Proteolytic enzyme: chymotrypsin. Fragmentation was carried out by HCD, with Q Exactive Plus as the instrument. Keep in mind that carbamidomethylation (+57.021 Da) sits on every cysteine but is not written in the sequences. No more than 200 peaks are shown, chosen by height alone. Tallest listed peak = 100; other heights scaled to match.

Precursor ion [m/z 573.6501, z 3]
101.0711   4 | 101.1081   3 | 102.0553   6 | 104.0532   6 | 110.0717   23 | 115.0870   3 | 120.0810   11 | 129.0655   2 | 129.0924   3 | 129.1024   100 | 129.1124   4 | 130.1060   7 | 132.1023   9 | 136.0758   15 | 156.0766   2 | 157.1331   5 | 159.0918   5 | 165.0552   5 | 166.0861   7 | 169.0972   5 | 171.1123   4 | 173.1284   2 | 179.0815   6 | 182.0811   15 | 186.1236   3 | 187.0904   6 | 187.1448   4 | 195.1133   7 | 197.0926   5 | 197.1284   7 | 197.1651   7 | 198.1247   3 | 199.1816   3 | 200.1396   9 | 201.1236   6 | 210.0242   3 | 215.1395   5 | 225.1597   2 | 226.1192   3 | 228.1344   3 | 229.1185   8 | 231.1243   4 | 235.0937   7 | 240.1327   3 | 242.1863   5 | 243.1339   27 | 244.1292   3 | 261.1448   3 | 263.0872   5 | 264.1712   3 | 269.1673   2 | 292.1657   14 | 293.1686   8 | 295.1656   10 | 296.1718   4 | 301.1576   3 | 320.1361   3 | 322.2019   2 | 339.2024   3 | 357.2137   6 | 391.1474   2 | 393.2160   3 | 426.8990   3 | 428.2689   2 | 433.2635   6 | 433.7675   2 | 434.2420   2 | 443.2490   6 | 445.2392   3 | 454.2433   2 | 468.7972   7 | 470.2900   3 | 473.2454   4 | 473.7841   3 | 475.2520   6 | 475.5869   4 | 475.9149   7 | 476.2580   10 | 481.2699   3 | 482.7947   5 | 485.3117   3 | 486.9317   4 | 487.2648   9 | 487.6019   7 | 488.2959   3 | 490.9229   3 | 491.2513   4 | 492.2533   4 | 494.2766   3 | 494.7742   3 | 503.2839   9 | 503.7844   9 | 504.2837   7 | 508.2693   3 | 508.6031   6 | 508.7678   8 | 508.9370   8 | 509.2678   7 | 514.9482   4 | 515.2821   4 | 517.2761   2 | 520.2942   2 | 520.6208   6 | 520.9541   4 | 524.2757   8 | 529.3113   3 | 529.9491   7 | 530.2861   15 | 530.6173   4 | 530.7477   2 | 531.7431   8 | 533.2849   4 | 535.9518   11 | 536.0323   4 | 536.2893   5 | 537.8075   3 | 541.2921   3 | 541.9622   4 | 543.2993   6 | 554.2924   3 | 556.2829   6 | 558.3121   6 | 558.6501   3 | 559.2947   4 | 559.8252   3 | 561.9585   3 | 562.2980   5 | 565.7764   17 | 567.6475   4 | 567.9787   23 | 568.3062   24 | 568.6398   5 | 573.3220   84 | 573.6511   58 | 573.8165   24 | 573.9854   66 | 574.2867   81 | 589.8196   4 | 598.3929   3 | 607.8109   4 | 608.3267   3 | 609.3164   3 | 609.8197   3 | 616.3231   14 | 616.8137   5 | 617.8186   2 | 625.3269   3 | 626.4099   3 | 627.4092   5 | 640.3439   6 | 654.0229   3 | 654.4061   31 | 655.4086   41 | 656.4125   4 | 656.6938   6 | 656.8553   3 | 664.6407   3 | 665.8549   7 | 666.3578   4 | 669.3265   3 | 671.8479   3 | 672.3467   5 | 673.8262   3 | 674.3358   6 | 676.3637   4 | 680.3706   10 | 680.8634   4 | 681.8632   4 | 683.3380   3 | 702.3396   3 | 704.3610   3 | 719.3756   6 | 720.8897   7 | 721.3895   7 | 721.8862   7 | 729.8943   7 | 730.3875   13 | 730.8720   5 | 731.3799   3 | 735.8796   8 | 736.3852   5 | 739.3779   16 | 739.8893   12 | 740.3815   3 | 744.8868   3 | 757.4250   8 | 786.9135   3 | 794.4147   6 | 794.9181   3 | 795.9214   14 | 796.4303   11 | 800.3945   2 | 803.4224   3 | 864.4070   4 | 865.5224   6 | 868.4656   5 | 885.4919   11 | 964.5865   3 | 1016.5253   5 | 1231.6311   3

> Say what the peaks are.
132.1023 -> y(1), 261.1448 -> y(2), 864.4070 -> y(7), 681.8632 -> y(11)++, 739.3779 -> y(12)++, 795.9214 -> y(13)++, 242.1863 -> b(2), 357.2137 -> b(3), 485.3117 -> b(4), 598.3929 -> b(5), 428.2689 -> b(7)++, 1231.6311 -> b(10), 616.3231 -> b(10)++, 680.3706 -> b(11)++, 729.8943 -> b(12)++, 794.4147 -> b(13)++, 243.1339 -> y(2)-H2O, 470.2900 -> y(4)-H2O, 609.3164 -> y(10)-NH3++, 730.3875 -> y(12)-H2O++, 730.8720 -> y(12)-NH3++, 786.9135 -> y(13)-H2O++, 225.1597 -> b(2)-NH3, 339.2024 -> b(3)-H2O, 607.8109 -> b(10)-NH3++, 671.8479 -> b(11)-NH3++, 720.8897 -> b(12)-H2O++, 101.1081 -> a(1), 567.6475 -> prec-H2O+++, 567.9787 -> prec-NH3+++, 573.6511 -> prec+++, 102.0553 -> imm(E), 573.9854 -> prec+++ isotope, 609.8197 -> y(10)-NH3++ isotope, 721.3895 -> b(12)-H2O++ isotope, 721.8862 -> b(12)-H2O++ 2nd isotope, 731.3799 -> y(12)-NH3++ isotope, 794.9181 -> b(13)++ isotope, 796.4303 -> y(13)++ isotope

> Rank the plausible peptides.
1. KLDKIKECSEKVEL, 0.99

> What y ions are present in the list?
y1, y2, y7, y11, y12 and y13.

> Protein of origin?
Cytoskeleton-associated protein 5 (CKAP5, Q14008), residues 486 to 499.